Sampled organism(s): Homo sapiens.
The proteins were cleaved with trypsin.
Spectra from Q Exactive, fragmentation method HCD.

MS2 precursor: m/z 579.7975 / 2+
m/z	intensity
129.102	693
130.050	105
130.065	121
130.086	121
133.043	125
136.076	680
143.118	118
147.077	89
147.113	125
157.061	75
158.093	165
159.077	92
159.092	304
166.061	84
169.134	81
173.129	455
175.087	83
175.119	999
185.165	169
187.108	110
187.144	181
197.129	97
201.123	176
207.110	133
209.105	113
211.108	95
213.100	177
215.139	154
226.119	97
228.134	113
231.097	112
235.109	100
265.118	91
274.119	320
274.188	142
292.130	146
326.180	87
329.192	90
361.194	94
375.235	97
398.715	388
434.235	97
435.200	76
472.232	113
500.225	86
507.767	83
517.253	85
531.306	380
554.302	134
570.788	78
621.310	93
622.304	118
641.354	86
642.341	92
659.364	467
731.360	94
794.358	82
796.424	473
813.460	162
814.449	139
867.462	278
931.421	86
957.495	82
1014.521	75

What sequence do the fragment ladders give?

The neutral mass is 1157.580 Da for the 2+ precursor at m/z 579.7975.

y ladder (C-terminus first), start = water + proton (19.018):
y1 175.119: +156.101 = R
y2 361.194: +186.075 = W
y4 531.306: +170.112 = possibly A + V, or G + L/I
y5 659.364: +128.058 = Q
y6 796.424: +137.060 = H
y7 867.462: +71.038 = A
y8 1014.521: +147.059 = F
The gap from the last y ion to the whole peptide (MH+) is 144.07, which corresponds to possibly G + S

The b series goes from the N-terminus, and its starting value is a proton (1.007):
b(n) 292.130: +291.123 = possibly Q + Y
b(n) 500.225: +208.095 = possibly A + H

From these steps alone: [144.07]FAHQ[170.112]WR.

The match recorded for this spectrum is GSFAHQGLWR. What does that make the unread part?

- GS: calculated 144.053, observed 144.07
- GL: calculated 170.106, observed 170.112
Peptide mass: 1157.573 Da (calculated).

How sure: 99%
Peak annotations: {"175.119": "y1", "796.424": "y6", "659.364": "y5", "398.715": "y6(2+)", "531.306": "y4", "274.119": "b3-18", "159.092": "imm(W)", "867.462": "y7", "158.093": "y1-17", "292.130": "b3", "472.232": "a5", "209.105": "int(AH)", "235.109": "int(SF)", "434.235": "y7(2+)", "361.194": "y2", "642.341": "y5-17", "500.225": "b5", "507.767": "y8(2+)", "570.788": "prec-18(2+)", "1014.521": "y8"}